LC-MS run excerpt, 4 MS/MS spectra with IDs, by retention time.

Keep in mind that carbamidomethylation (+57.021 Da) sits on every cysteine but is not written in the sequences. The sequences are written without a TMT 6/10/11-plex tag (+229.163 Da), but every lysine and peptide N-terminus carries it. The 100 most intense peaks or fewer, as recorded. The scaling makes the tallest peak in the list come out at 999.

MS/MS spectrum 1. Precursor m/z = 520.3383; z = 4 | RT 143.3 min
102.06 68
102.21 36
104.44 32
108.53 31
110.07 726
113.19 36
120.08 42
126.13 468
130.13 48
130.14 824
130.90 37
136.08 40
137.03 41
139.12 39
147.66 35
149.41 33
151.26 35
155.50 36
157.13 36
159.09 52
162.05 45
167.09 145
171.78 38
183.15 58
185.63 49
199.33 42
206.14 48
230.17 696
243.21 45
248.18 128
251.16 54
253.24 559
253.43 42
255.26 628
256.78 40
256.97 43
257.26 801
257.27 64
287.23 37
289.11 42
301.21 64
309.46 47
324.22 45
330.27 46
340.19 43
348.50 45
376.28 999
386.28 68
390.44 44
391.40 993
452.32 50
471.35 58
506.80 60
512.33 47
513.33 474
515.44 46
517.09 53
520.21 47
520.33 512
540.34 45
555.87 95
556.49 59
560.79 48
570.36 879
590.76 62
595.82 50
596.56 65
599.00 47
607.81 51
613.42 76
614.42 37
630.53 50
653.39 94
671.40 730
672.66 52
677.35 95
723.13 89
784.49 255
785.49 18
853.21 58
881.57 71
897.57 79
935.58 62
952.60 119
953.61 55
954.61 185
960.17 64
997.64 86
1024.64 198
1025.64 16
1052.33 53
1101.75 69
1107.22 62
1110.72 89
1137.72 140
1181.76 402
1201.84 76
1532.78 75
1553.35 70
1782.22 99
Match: AIKPLEALLTGHK (confident)
Precursor error: +0.4 ppm | Cleavages seen: 9 of 12 | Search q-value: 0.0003
Ions assigned: 376.28 = y1 | 570.36 = y3 | 130.14 = tag reporter | 671.40 = y4 | 110.07 = H immonium | 230.17 = intact tag | 513.33 = y2 | 126.13 = tag reporter | 1181.76 = b7 | 784.49 = y5 | 555.87 = b6²⁺ | 653.39 = y4-H2O | 1110.72 = b6 | 897.57 = y6 | 102.06 = E immonium | 386.28 = b3²⁺ | 301.21 = b1 | 130.13 = tag reporter | 340.19 = int(PLE) | 171.78 = y2³⁺ | 785.49 = y5 iso1

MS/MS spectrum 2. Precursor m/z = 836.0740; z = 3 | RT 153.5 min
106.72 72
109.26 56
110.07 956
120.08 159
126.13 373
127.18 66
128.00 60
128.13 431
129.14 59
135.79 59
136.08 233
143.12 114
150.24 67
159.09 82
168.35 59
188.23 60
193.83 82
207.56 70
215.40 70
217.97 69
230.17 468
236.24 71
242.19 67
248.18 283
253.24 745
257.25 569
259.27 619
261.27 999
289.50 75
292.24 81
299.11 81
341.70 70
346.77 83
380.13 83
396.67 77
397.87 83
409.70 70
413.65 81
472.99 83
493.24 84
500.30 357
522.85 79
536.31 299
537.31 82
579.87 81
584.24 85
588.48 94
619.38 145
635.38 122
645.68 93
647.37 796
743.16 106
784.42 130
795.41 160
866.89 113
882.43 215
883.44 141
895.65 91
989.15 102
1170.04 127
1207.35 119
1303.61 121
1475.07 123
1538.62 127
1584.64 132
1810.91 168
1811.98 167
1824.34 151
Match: QAAFHAMAEFYQSCVCK (fairly confident)
Precursor error: -0.3 ppm | Cleavages seen: 7 of 16 | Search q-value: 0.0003
Ions assigned: 110.07 = H immonium | 647.37 = b4 | 230.17 = intact tag | 128.13 = tag reporter | 126.13 = tag reporter | 500.30 = b3 | 536.31 = y2 | 136.08 = Y immonium | 882.43 = y5 | 795.41 = y4 | 120.08 = F immonium | 619.38 = a4 | 784.42 = b5 | 635.38 = y3 | 1303.61 = y8-NH3 | 537.31 = y2 iso1 | 129.14 = tag reporter

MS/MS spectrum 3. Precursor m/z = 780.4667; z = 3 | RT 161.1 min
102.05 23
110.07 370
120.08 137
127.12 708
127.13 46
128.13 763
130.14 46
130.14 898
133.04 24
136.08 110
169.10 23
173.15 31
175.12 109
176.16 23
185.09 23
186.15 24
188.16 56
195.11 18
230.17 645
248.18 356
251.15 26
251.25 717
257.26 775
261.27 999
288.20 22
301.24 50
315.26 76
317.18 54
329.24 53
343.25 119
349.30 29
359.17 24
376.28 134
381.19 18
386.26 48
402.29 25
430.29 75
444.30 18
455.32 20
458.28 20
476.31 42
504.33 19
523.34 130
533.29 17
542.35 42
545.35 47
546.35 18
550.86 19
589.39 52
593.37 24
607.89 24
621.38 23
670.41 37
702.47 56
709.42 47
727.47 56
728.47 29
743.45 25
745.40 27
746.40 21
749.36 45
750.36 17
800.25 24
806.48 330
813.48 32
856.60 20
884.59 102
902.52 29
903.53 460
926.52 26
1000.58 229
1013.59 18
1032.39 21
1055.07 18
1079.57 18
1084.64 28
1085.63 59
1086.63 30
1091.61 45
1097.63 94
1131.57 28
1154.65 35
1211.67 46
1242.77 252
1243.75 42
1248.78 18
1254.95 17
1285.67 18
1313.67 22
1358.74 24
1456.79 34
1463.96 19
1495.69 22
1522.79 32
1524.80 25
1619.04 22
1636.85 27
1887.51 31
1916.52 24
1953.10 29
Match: LSPKPFGGPPPPWFK (confident)
Precursor error: -1.2 ppm | Cleavages seen: 13 of 14 | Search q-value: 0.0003
Ions assigned: 130.14 = tag reporter | 128.13 = tag reporter | 127.12 = tag reporter | 230.17 = intact tag | 903.53 = y5 | 806.48 = y4 | 1242.77 = b8 | 1000.58 = y6 | 120.08 = F immonium | 376.28 = y1 | 523.34 = y2 | 343.25 = b1 | 884.59 = b4 | 1097.63 = y7 | 315.26 = a1 | 430.29 = b2 | 709.42 = y3 | 130.14 = tag reporter | 1211.67 = y9 | 127.13 = tag reporter | 542.35 = int(SPK) | 670.41 = b9²⁺ | 1154.65 = y8 | 813.48 = int(PKPFGG) | 402.29 = a2 | 593.37 = b7²⁺ | 1358.74 = y10 | 359.17 = int(PFGG) | 856.60 = a4 | 381.19 = int(PPW)

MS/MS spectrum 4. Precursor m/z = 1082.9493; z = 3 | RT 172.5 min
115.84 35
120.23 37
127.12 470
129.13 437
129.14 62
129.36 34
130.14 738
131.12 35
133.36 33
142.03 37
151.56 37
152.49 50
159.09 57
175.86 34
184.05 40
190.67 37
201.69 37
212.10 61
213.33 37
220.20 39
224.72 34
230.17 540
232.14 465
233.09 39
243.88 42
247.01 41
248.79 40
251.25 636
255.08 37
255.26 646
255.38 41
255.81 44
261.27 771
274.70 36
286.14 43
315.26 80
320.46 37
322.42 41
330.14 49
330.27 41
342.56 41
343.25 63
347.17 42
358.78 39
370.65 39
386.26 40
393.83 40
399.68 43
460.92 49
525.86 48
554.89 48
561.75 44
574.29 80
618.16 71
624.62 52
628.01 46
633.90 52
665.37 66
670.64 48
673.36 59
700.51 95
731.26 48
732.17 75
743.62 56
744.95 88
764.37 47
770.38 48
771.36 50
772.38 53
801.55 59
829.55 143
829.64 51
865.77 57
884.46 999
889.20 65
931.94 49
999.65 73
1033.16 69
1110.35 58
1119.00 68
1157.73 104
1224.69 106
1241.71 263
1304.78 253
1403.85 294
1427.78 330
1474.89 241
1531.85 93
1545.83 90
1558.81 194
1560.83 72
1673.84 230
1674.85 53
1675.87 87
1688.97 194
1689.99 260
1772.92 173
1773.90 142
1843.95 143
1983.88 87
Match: LKELGGTFVAVDMWKPNVQVDGR (confident)
Precursor error: +1.8 ppm | Cleavages seen: 17 of 22 | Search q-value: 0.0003
Ions assigned: 884.46 = y8 | 130.14 = tag reporter | 230.17 = intact tag | 127.12 = tag reporter | 232.14 = y2 | 129.13 = tag reporter | 1427.78 = y10 | 1403.85 = b9 | 1241.71 = y9 | 1689.99 = b12 iso1 | 1304.78 = b8 | 1474.89 = b10 | 1673.84 = y12 | 1558.81 = y11 | 1688.97 = b12 | 1772.92 = y13 | 829.55 = b3 | 1843.95 = y14 | 1224.69 = y9-NH3 | 1157.73 = b7 | 700.51 = b2 | 315.26 = a1 | 574.29 = y5 | 999.65 = b5 | 343.25 = b1 | 129.14 = tag reporter | 212.10 = int(PN) | 801.55 = a3 | 673.36 = y6 | 159.09 = W immonium | 1674.85 = y12 iso1 | 330.14 = y3-NH3 | 770.38 = y7-NH3 | 347.17 = y3

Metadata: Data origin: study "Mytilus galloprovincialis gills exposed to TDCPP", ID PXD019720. This sample is of Mytilus galloprovincialis origin. Conditions of this sample: run type: fraction series; material: gills; mixed conditions: control, solvent control (acetone) and TDCPP 10 µg/L at 7 and 28 days; extract: high pH reversed-phase peptide fraction; fraction: fraction 8. Protease: trypsin. MS/MS acquired on LTQ Orbitrap Elite.